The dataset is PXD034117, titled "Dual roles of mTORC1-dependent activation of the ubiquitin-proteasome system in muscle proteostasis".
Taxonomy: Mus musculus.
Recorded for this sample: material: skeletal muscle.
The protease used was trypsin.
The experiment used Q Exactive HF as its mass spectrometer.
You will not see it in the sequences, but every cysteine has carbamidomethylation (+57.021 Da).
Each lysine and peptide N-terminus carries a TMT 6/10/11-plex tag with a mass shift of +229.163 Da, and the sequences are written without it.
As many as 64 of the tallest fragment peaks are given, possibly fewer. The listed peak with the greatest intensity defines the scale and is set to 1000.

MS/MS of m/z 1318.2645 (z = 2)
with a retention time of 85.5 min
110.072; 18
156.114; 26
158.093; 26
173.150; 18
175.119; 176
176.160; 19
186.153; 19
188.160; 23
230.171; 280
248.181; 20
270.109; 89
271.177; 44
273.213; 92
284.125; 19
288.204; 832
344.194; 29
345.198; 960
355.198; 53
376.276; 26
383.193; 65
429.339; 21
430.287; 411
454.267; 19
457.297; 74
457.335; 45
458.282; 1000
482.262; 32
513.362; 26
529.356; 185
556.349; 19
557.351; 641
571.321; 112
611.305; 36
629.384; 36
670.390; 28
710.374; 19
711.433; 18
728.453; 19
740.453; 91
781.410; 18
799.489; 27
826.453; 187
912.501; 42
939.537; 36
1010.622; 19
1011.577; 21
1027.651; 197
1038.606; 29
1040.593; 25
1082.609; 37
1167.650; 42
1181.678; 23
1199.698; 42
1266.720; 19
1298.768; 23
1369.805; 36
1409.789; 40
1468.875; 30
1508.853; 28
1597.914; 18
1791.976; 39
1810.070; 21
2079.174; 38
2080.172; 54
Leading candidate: DIVPGDIVEVAVGDKVPADIR (uncertain, 50%); alternatively DIVPGDIVEVAVGDKVPADLR (uncertain, 50%)
The I/L forms fit the peaks equally well.
Measured neutral mass: 2634.514 Da
Assigned peaks (first sequence):
158.093 y1-NH3
175.119 y1
230.171 tag ion
270.109 internal PGD
271.177 y2-NH3
284.125 internal PAD
288.204 y2
345.198 b1
383.193 internal PGDI
429.339 internal KV-CO
430.287 a2
457.335 internal KV
458.282 b2
482.262 internal PGDIV
529.356 a3
557.351 b3
571.321 y5
611.305 internal PGDIVE
629.384 internal VGDK
670.390 y6
826.453 b6
939.537 b7
1010.622 y7-NH3
1027.651 y7
1038.606 b8
1167.650 b9
1181.678 y9-H2O
1199.698 y9
1266.720 b10
1298.768 y10
1369.805 y11
1468.875 y12
1597.914 y13
1810.070 y15
2079.174 y18
2080.172 y18 iso1